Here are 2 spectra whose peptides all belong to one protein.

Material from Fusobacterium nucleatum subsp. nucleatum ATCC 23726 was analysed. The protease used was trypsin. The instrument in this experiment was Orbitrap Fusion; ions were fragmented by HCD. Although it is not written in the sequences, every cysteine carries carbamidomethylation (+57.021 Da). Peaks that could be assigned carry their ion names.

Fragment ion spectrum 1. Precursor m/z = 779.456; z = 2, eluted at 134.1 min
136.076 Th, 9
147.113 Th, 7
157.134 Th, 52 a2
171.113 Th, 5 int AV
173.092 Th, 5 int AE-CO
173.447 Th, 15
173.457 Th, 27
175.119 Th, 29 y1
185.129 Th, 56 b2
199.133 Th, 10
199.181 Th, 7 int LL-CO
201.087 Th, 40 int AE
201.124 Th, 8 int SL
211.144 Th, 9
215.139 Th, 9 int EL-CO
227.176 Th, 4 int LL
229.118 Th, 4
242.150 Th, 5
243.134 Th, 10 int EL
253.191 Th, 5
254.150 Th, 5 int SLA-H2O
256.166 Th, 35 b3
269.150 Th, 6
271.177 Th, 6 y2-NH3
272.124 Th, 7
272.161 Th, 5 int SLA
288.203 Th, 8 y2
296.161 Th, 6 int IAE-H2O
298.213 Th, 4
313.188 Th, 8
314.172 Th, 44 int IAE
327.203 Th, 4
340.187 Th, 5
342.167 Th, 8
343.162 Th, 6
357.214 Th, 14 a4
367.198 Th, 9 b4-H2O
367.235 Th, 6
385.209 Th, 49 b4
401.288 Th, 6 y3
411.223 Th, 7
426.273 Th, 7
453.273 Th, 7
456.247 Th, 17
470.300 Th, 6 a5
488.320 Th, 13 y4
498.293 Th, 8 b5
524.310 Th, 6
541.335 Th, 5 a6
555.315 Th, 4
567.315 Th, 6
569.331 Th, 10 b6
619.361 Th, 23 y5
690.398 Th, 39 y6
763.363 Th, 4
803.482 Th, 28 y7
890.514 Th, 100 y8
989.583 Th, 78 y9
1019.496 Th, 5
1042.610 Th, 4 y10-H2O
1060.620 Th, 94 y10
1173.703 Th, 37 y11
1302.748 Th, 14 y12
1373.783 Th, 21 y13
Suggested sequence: AIAELAVSLAMSLLR
Match confidence: confident

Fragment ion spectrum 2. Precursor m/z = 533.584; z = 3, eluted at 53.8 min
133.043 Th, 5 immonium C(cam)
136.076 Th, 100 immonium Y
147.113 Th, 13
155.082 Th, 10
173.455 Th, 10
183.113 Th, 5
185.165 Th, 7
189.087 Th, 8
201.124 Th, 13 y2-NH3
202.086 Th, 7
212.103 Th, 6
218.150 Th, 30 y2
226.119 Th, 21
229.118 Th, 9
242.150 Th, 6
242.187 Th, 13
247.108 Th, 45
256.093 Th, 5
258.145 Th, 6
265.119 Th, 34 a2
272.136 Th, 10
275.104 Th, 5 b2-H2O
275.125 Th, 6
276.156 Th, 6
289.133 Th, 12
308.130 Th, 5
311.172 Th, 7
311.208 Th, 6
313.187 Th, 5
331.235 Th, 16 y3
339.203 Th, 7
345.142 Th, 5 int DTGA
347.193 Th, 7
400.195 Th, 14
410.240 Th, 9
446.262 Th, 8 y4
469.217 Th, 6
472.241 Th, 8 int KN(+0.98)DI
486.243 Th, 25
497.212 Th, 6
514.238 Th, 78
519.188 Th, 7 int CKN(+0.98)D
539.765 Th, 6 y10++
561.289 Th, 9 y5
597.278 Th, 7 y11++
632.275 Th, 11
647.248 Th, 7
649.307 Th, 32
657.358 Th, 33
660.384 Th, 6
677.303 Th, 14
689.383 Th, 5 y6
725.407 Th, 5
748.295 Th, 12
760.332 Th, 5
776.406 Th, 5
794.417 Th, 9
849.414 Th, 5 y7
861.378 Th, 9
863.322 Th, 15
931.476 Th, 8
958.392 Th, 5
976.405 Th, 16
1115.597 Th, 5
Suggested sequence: EYLDTGACKN(+0.98)DIKA
Match confidence: confident

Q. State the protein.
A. 4-phosphoerythronate dehydrogenase (pdxB, D5RE86).

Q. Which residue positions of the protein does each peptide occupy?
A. AIAELAVSLAMSLLR (107-121), EYLDTGACKNDIKA (325-338).

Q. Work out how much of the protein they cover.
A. 9% of the protein: 29 of 338 residues.